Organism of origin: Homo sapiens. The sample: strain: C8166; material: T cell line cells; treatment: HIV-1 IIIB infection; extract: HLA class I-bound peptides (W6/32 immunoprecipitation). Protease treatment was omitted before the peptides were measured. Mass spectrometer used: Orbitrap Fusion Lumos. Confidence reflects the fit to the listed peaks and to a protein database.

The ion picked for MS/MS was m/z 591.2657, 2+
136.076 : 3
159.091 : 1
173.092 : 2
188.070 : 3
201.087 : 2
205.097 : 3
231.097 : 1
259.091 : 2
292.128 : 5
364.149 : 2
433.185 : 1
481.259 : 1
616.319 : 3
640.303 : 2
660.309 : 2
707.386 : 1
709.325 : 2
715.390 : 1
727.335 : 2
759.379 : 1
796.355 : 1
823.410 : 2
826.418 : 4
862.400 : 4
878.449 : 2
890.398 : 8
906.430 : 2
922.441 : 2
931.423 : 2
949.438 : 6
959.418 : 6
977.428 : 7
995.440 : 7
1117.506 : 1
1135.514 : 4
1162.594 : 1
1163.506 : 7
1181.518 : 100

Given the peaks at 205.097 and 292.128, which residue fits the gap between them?
The residue mass of serine (S) is 87.032, which matches the gap of 87.031.

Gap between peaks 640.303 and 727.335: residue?
Observed 87.032, residue mass 87.032, matched to serine (S).

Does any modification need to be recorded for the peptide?
Yes, the peptide bears cyclisation to pyroglutamate on the N-terminus.

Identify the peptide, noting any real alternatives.
(pyro)-QEDRKSYSW
Match confidence: very strong, 99%
Runners-up: none

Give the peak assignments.
136.076 (Imm-Y); 159.091 (Imm-W); 205.097 (y1); 292.128 (y2); 640.303 (b5); 709.325 (b6-H2O); 727.335 (b6); 826.418 (y6); 862.400 (a7); 890.398 (b7); 949.438 (a8); 959.418 (b8-H2O); 977.428 (b8); 1181.518 (prec)

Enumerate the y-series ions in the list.
y1, y2 and y6.

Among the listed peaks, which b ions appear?
b5, b6, b7 and b8.

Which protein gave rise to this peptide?
Acyltransferase PGAP2 (PGAP2, Q9UHJ9), residues 174 to 182.

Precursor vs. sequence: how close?
Theoretical m/z = 591.2647, thus error = +1.6 ppm.